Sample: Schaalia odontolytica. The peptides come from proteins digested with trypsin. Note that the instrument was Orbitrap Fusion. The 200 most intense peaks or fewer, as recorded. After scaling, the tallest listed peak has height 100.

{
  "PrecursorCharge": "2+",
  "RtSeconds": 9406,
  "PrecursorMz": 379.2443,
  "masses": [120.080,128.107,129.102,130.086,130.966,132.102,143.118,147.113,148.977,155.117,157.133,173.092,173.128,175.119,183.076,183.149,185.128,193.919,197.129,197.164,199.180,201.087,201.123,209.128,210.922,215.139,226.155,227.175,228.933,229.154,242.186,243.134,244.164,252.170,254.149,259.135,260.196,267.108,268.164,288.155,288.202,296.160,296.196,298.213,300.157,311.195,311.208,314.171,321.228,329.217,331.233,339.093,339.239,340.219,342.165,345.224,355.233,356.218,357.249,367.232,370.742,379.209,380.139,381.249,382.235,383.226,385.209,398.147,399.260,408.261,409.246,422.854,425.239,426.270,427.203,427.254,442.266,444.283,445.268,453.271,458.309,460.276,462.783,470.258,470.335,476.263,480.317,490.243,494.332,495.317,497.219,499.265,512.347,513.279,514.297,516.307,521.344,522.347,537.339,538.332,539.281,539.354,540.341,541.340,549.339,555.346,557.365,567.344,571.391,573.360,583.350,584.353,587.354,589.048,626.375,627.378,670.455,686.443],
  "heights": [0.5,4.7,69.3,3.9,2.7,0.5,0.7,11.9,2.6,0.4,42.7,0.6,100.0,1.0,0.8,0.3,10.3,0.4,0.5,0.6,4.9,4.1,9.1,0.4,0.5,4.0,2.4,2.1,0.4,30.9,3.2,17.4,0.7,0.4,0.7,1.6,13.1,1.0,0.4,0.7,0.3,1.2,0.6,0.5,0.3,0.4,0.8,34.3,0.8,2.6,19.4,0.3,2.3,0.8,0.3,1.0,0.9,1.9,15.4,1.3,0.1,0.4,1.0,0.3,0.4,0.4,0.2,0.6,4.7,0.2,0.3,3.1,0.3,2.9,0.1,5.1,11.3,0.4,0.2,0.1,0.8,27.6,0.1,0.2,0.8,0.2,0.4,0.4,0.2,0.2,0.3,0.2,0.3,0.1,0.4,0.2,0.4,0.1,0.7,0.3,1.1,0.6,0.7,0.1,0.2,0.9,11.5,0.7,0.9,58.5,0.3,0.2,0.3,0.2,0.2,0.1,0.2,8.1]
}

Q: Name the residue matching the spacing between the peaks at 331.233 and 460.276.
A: A difference of 129.043 is observed; it matches glutamate (E), residue mass 129.043.

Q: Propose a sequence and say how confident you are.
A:
1. ALIEALK: 0.95

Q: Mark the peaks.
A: 129.102 = y1-H2O, 130.086 = y1-NH3, 147.113 = y1, 157.133 = a2, 185.128 = b2, 242.186 = y2-H2O, 260.196 = y2, 296.160 = int(IEA-H2O), 298.213 = b3, 314.171 = int(IEA), 331.233 = y3, 356.218 = int(LIE), 399.260 = a4, 409.246 = b4-H2O, 427.254 = b4, 442.266 = y4-H2O, 460.276 = y4, 555.346 = y5-H2O, 573.360 = y5, 686.443 = y6